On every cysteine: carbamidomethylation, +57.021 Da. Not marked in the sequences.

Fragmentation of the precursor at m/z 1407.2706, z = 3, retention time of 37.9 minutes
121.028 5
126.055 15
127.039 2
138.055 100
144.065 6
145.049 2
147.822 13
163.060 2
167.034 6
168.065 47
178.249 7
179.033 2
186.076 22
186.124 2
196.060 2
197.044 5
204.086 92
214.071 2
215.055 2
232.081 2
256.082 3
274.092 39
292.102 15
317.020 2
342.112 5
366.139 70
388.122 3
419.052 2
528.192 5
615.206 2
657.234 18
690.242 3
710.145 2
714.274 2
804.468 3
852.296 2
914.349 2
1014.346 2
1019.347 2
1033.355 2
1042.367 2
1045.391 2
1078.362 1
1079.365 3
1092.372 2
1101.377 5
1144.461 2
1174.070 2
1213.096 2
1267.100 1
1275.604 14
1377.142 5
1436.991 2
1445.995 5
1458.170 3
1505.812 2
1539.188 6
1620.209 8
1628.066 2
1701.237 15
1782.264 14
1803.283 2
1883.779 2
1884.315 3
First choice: LAGKPTHVN(HexNAc3Hex6NeuAc1)VSVVMAEVDGTCY
Probability: 0.90
Chemical formula: C172H279N31O86S2 | Calculated monoisotopic mass: 4218.7853 Da | Precursor error: +1.1 ppm | Share of listed intensity explained: 74% | Organism: Homo sapiens | Precursor neutral mass: 4218.790 Da | Order taken from the database: L1-V8, N9-V12, A15-E16, D18-T20, C21-Y22
Marked peaks: 342.112 (y2), 615.206 (y5), 714.274 (y6), 914.349 (y8), 1045.391 (y9), 1144.461 (y10), 804.468 (b8), 138.055 (oxonium HexNAc fragment), 144.065 (oxonium HexNAc fragment), 168.065 (oxonium HexNAc-2H2O), 186.076 (oxonium HexNAc-H2O), 204.086 (oxonium HexNAc), 274.092 (oxonium NeuAc-H2O), 292.102 (oxonium NeuAc), 366.139 (oxonium HexHexNAc), 528.192 (oxonium Hex2HexNAc), 657.234 (oxonium HexHexNAcNeuAc), 1174.070 (Y0^2+), 1275.604 (Y1^2+), 1377.142 (Y2^2+), 1458.170 (Y3^2+), 1539.188 (Y4^2+), 186.124 (GK internal)

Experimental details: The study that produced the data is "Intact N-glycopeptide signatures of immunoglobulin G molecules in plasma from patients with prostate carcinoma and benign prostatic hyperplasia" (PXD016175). The sample originates from Homo sapiens. Conditions of this sample: material: blood plasma, purified IgG; clinical group: prostate carcinoma; extract: HILIC N-glycopeptide enrichment. The peptides result from digestion with trypsin. Mass spectrometer: Orbitrap Fusion Lumos. Fragmentation method: HCD.